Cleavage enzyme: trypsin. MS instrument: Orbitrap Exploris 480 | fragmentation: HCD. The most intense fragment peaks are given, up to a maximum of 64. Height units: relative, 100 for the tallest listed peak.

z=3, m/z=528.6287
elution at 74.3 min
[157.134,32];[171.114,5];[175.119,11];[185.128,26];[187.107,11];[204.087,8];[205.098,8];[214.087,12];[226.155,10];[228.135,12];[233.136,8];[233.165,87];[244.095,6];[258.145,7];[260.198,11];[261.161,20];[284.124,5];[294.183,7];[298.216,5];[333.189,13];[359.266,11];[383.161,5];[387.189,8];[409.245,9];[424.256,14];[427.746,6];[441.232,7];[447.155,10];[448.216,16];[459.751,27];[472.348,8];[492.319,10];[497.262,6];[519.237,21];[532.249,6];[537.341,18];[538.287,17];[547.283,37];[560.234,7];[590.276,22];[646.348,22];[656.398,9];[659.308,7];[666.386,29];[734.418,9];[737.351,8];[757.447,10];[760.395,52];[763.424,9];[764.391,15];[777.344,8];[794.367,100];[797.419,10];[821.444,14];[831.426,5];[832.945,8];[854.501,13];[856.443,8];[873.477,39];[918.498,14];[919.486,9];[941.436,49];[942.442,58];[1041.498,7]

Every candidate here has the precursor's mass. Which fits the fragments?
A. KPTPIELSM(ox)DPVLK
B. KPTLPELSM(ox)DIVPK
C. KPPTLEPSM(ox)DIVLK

(C)
Match counts for b and y ions: 8 for A, 5 for B and 12 for C.

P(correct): 0.99
Fragment assignments: 260.198: y(2) | 359.266: y(3) | 472.348: y(4) | 734.418: y(6) | 821.444: y(7) | 918.498: y(8) | 459.751: y(8)(2+) | 226.155: b(2) | 424.256: b(4) | 537.341: b(5) | 666.386: b(6) | 763.424: b(7) | 757.447: y(7)-CH4SO | 854.501: y(8)-CH4SO
Looks chimeric with: ALLNVVDSAR/2 at m/z 529.30, with 175.119: y(1) | 185.128: b(2) | 333.189: y(3) | 448.216: y(4) | 547.283: y(5) | 760.395: y(7) | 873.477: y(8)